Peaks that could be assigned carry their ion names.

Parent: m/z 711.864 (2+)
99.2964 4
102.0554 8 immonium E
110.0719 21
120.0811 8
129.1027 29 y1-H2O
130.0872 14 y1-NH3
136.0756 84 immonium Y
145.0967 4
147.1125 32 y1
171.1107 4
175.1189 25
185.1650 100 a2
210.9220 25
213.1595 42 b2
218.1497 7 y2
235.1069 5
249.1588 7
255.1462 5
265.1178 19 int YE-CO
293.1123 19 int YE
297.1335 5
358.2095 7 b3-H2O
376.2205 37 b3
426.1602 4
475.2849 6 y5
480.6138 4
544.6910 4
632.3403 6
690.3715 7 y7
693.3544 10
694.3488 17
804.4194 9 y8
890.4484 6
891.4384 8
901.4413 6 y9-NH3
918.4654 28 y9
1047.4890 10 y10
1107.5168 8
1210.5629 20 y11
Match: VIYENNTNVGTAK (firm)
PTMs: none
Share of listed intensity explained: 73%
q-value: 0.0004

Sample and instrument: Conditions of this sample: organism: human gut metagenome; material: feces. The enzyme used for digestion was trypsin. The peptides were measured on Q Exactive HF.